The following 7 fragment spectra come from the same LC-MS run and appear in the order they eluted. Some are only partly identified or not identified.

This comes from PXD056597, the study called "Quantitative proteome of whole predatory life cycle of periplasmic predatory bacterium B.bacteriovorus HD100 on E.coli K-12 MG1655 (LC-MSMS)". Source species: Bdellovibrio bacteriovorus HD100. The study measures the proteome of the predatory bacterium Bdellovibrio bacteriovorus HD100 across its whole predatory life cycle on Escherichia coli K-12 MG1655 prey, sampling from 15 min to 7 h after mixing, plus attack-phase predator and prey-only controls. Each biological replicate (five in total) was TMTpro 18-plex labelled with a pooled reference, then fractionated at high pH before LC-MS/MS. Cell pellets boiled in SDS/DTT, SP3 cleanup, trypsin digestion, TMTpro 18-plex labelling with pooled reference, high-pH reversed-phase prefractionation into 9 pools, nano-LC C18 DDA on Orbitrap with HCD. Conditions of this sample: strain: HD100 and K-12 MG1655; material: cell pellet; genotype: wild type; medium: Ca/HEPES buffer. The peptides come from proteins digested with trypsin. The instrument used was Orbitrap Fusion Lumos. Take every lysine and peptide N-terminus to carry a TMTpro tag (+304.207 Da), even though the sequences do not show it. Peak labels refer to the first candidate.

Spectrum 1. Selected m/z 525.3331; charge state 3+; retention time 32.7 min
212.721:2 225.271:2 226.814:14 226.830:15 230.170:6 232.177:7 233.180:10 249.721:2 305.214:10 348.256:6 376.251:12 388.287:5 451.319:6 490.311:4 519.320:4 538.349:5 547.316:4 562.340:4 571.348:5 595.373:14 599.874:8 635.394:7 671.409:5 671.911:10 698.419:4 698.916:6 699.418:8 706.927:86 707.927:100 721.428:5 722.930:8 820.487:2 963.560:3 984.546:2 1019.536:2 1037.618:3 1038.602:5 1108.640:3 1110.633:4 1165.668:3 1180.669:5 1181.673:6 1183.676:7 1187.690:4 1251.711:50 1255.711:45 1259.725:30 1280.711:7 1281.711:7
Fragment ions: 451.319 (y1), 538.349 (y2), 595.373 (y3), 599.874 (y6(2+)), 376.251 (b1), 547.316 (b3), 490.311 (b4(2+)), 562.340 (b6(2+)), 348.256 (a1), 305.214 (cleaved tag)
Proposed sequence: AGNKGSK (strong, 90%)

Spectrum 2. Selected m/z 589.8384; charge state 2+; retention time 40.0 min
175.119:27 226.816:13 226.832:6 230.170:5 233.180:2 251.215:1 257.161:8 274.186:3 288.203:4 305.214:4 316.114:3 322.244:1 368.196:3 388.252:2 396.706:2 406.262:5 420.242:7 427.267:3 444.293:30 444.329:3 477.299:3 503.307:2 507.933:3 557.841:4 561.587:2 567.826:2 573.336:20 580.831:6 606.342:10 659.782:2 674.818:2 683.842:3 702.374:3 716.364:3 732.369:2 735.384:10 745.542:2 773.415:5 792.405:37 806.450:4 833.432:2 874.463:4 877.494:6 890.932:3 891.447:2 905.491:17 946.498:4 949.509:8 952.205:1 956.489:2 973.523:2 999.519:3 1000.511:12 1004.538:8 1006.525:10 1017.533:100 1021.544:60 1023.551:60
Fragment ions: 175.119 (y1), 274.186 (y2), 444.293 (y4), 573.336 (y5), 702.374 (y6), 773.415 (y7), 406.262 (b1), 477.299 (b2), 606.342 (b3), 735.384 (b4), 792.405 (b5), 905.491 (b6), 257.161 (y2-NH3), 427.267 (y4-NH3), 877.494 (a6), 580.831 (precursor-H2O(2+)), 316.114 (EEG internal), 305.214 (cleaved tag)
Proposed sequence: TAEEGIVR (very strong, 99%)

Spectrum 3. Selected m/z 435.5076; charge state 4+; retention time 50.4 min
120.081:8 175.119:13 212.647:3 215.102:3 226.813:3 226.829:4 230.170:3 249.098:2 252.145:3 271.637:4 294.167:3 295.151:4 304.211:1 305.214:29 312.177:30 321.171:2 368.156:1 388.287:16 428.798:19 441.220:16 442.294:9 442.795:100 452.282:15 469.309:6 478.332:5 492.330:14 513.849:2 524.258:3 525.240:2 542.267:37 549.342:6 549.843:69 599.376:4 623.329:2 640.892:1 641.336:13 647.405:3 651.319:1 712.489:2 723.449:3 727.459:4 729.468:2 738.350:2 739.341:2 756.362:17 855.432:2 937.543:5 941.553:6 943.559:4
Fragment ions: 175.119 (y1), 312.177 (y2), 441.220 (y3), 542.267 (y4), 271.637 (y4(2+)), 641.336 (y5), 321.171 (y5(2+)), 756.362 (y6), 855.432 (y7), 452.282 (b1), 442.795 (b2(2+)), 492.330 (b3(2+)), 549.843 (b4(2+)), 599.376 (b5(2+)), 294.167 (y2-H2O), 295.151 (y2-NH3), 524.258 (y4-H2O), 525.240 (y4-NH3), 623.329 (y5-H2O), 738.350 (y6-H2O), 739.341 (y6-NH3), 640.892 (b6-H2O(2+)), 215.102 (VD internal), 368.156 (TEH internal), 647.405 (KVD internal), 120.081 (imm F), 305.214 (cleaved tag)
Proposed sequence: FKVDVTEHR (very strong, 99%)

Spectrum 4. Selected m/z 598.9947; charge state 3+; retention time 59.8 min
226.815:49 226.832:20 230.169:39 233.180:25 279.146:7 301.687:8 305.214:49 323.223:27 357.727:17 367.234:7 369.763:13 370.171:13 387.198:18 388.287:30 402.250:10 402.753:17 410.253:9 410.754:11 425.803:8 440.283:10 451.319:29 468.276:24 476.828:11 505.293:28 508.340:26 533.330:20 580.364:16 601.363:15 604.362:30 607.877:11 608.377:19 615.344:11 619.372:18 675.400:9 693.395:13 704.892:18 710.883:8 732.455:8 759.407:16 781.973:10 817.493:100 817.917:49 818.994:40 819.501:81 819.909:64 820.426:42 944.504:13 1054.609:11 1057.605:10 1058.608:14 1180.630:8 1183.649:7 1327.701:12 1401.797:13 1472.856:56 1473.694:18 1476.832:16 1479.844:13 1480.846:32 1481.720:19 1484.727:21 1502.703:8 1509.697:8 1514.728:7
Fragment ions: 387.198 (y3), 819.501 (y4), 410.253 (y4(2+)), 1180.630 (y7), 1327.701 (y8), 468.276 (b1), 615.344 (b2), 704.892 (b6(2+)), 370.171 (y3-NH3), 440.283 (a1), 305.214 (cleaved tag)
Proposed sequence: YFTMEKPDR (strong, 90%)

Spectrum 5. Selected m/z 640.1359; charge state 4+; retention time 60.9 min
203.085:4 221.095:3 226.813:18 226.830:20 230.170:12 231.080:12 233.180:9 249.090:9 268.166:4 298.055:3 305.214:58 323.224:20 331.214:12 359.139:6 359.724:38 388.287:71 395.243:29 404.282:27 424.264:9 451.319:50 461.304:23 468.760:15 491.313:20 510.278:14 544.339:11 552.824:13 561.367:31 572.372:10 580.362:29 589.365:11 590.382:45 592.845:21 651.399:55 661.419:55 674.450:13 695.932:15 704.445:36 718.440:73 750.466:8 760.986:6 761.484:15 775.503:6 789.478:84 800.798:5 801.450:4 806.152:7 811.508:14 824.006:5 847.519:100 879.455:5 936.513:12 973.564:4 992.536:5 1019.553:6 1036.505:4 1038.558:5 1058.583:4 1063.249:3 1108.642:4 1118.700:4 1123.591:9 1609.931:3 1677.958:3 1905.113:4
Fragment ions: 451.319 (y1), 580.362 (y2), 651.399 (y3), 750.466 (y4), 847.519 (y5), 424.264 (y5(2+)), 704.445 (y7(2+)), 760.986 (y8(2+)), 811.508 (y9(2+)), 404.282 (b1), 491.313 (b2), 590.382 (b3), 661.419 (b4), 718.440 (b5), 789.478 (b6), 936.513 (b7), 695.932 (y7-NH3(2+)), 572.372 (b3-H2O), 973.564 (b8-CH4SO), 1019.553 (b8-H2O), 761.484 (a6), 221.095 (M[Oxidation]T-CO internal), 231.080 (M[Oxidation]T-H2O internal), 249.090 (M[Oxidation]T internal), 268.166 (PVA internal), 561.367 (QK internal), 674.450 (LQK internal), 775.503 (TLQK internal), 305.214 (cleaved tag)
Proposed sequence: VSVAGAM[Oxidation]TLQKPVAEK (very strong, 99%)

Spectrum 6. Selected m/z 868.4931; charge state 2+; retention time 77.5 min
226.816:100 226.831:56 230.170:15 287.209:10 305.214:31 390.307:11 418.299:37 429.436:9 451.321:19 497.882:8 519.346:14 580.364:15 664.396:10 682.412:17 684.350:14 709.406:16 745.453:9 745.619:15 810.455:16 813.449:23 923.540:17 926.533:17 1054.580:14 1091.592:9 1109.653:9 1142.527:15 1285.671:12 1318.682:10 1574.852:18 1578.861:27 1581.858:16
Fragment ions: 451.321 (y1), 580.364 (y2), 709.406 (y3), 810.455 (y4), 923.540 (y5), 1054.580 (y6), 1318.682 (y8), 418.299 (b1), 519.346 (b2), 682.412 (b3), 813.449 (b4), 926.533 (b5), 1285.671 (b8), 664.396 (b3-H2O), 390.307 (a1), 305.214 (cleaved tag)
Proposed sequence: LTYMLTEEK (weak, 60%); else LTYMITEEK (very weak, 35%)

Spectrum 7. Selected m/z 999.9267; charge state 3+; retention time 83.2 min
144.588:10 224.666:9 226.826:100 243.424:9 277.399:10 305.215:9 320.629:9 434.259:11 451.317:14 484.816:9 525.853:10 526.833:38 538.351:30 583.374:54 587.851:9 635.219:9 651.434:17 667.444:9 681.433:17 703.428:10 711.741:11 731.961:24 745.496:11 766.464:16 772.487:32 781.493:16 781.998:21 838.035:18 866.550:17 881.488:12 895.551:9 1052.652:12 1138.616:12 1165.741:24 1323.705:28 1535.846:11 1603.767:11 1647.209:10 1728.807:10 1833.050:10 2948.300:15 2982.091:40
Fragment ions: 451.317 (y1), 538.351 (y2), 651.434 (y3), 766.464 (y4), 881.488 (y5), 1138.616 (y8), 1323.705 (y11), 1535.846 (y13), 434.259 (b1), 1052.652 (b4), 526.833 (b4(2+)), 1165.741 (b5), 583.374 (b5(2+)), 681.433 (b7(2+)), 731.961 (b8(2+)), 781.493 (b9(2+)), 838.035 (b10(2+)), 866.550 (b11(2+)), 772.487 (b9-H2O(2+)), 305.215 (cleaved tag), 781.998 (b9(2+) 13C)
Proposed sequence: ESVKIPVTVLGGAGSLDDISK (very strong, 99%)